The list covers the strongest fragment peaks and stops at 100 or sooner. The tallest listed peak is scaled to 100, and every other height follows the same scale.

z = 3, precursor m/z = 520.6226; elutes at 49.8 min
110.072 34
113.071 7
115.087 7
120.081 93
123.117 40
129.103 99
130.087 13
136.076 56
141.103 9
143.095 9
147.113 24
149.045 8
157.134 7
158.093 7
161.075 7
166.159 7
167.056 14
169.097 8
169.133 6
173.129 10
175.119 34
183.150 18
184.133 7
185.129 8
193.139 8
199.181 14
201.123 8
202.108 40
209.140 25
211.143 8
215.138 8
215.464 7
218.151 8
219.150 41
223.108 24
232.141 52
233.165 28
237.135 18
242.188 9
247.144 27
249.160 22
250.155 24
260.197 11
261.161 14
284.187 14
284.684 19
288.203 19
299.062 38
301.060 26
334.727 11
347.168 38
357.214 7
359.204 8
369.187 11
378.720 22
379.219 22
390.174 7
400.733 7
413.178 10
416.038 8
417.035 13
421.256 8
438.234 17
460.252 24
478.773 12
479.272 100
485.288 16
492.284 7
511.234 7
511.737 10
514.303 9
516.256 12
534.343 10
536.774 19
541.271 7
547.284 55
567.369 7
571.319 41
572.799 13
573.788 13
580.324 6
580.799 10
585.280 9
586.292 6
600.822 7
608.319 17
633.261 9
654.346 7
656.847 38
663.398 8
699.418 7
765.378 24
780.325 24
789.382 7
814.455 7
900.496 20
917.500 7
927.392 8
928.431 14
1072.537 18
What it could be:
- VFIKPGSGNISIN[Deamidated]GR (prob. 99%)
PTMs: deamidation on N13
Formula: C69H114N20O21
Cleavages seen: 9 of 14
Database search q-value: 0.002
Neutral mass: 1558.846 Da
Order not shown by the fragments: V1-F2, P5-N9
Fragment ions:
ion	m/z
immonium F	120.081
y1-NH3	158.093
y1	175.119
a2	219.150
y2	232.141
b2	247.144
b5-H2O 2+	284.187
y3	347.168
PGSGN internal	413.178
y4	460.252
y11 2+	536.774
y5	547.284
b5-H2O	567.369
y12 2+	600.822
b9	900.496
y11	1072.537

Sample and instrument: Digest: trypsin. Instrument = Q Exactive HF-X; fragmentation = HCD.